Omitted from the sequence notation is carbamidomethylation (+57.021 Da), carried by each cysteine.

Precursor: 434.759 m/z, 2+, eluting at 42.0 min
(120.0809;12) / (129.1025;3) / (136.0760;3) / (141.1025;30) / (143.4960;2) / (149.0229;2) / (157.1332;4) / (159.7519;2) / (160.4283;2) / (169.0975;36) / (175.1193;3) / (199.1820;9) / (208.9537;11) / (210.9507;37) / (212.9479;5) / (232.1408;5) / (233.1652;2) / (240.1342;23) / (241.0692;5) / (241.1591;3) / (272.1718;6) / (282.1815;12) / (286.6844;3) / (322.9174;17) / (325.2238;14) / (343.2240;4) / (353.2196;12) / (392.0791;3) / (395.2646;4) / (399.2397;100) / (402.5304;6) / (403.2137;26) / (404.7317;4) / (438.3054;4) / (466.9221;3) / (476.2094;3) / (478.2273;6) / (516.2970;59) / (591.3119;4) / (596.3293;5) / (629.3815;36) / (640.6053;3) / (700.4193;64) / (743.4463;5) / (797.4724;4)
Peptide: APALLMPR (prob. 99%)
Mods: none | Monoisotopic mass: 867.5000 Da | Taxon: Homo sapiens | Stretches of unproven order: none
Labelled peaks: y7 2+ (399.2397); y6 (700.4193); y4 (516.2970); y5 (629.3815); b2 (169.0975); a2 (141.1025); y3 (403.2137); b3 (240.1342); a4 (325.2238); int PAL (282.1815); b4 (353.2196); y2 (272.1718); y7 (797.4724); int PALL (395.2646); y1 (175.1193)

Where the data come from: The sample was taken from Homo sapiens. Acquired with HCD fragmentation.